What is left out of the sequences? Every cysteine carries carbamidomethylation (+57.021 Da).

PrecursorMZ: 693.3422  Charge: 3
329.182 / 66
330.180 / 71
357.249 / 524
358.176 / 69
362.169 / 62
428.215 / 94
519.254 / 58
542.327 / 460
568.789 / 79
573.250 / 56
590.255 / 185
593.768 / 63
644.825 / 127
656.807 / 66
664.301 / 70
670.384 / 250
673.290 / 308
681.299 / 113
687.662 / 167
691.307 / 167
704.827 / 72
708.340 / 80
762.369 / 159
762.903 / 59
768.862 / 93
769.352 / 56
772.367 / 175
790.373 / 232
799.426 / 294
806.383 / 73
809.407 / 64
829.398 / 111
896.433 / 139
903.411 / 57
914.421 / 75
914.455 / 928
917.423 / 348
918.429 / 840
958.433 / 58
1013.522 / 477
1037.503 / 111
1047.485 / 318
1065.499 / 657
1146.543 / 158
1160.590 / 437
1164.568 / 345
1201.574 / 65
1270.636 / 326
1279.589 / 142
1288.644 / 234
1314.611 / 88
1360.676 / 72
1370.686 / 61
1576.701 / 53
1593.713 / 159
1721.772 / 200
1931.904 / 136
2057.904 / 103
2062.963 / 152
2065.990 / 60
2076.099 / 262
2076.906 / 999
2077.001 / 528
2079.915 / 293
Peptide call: KNN(deam)TMTVQFVDEQGQPIK
Estimated confidence: tentative, 55%
Other candidates: KN(deam)NTMTVQFVDEQGQPIK, tentative, 45%
Species: Akkermansia muciniphila
Measured neutral mass: 2077.005 Da
Marked peaks (first sequence):
329.182  int TVQ
330.180  a3
357.249  y3
358.176  b3
362.169  int FVD
542.327  y5
590.255  b5
644.825  y11^2
670.384  y6
673.290  b6-H2O
687.662  precursor-NH3^3
691.307  b6
704.827  b12^2
772.367  b7-H2O
790.373  b7
799.426  y7
896.433  y8-H2O
914.455  y8
918.429  b8
1013.522  y9
1037.503  a9
1047.485  b9-H2O
1065.499  b9
1146.543  b10-H2O
1160.590  y10
1164.568  b10
1270.636  y11-H2O
1279.589  b11
1288.644  y11
1370.686  y12-NH3
1576.701  b14-NH3
1593.713  b14
1721.772  b15
1931.904  b17

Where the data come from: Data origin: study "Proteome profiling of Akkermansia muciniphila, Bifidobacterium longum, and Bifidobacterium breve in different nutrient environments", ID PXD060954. The material is from Akkermansia muciniphila ATCC BAA-835. Sample conditions: strain: ATCC BAA-835; treatment: monoculture; medium: BHI base medium; material: cell pellet; time: 24 h. The enzyme used for digestion was trypsin. Which instrument? timsTOF Pro.